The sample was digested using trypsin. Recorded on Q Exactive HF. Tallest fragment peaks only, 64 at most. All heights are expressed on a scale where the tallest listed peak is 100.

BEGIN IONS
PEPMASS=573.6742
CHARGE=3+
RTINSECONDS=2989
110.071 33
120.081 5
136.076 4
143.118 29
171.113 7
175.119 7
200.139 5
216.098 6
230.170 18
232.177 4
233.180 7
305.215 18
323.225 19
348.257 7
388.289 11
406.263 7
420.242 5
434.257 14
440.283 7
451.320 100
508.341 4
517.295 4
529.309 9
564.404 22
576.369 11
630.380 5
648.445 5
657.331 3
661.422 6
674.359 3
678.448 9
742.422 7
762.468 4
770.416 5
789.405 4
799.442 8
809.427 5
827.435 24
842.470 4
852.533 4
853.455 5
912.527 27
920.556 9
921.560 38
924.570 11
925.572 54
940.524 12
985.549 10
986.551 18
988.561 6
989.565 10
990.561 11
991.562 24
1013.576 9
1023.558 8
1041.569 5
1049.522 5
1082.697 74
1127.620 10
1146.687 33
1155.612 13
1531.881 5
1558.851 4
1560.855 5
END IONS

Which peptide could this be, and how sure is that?
GLTTRPGSGLTNIK[TMTpro]
How sure: secure, 99%

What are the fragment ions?
a2 at 143.118; b2 at 171.113; tag ion at 305.215; y1 at 451.320; b5 at 529.309; y2 at 564.404; y3-NH3 at 661.422; y3 at 678.448; a8 at 742.422; y4-NH3 at 762.468; b8 at 770.416; a9 at 799.442; b9-H2O at 809.427; b9 at 827.435; a10 at 912.527; b10 at 940.524; a11 at 1013.576; b11-H2O at 1023.558; b11 at 1041.569; a12 at 1127.620; b12 at 1155.612; y12-NH3 at 1531.881

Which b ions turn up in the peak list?
b2, b5, b8, b9, b10, b11 and b12.

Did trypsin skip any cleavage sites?
No missed cleavages.

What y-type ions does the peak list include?
y1, y2 and y3.

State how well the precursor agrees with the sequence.
Calculated m/z: 573.6743; error: -0.2 ppm.